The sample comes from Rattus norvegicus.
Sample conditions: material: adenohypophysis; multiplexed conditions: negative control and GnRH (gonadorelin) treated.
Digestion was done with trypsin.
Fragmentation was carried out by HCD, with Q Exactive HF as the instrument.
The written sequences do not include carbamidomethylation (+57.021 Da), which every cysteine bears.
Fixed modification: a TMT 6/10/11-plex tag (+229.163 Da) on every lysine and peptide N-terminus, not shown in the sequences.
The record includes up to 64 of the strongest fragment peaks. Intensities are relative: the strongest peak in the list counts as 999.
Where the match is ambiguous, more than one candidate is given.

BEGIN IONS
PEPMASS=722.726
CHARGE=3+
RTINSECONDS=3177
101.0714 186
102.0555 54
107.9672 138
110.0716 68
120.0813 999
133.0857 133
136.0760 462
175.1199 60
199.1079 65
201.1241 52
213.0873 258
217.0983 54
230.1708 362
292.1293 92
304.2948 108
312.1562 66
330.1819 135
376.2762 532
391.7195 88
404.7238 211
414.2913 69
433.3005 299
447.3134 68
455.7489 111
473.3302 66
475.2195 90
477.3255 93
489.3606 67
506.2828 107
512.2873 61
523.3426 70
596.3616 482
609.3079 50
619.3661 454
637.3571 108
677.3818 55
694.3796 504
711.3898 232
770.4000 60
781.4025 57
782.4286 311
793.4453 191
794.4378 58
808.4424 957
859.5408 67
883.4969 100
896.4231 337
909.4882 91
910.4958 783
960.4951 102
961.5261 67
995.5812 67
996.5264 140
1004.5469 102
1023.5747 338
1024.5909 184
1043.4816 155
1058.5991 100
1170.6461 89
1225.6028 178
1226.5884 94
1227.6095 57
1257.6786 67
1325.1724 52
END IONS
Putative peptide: FELYQIFSTPDYGK 0.99
Modified residues: only the fixed ones
Chemical formula: C98[13C]8H154N18[15N]2O28
Explained intensity: 64%
Neutral mass: 2165.156 Da
Marked peaks:
376.28,y1
433.30,y2
596.36,y3
711.39,y4
808.44,y5
404.72,y5 2+
909.49,y6
996.53,y7
506.28,b2
619.37,b3
782.43,b4
910.50,b5
1023.57,b6
1170.65,b7
1257.68,b8
995.58,a6
199.11,TP internal
213.09,PD internal
292.13,YQ internal
101.07,imm(Q)
102.06,imm(E)
120.08,imm(F)
136.08,imm(Y)
230.17,tag ion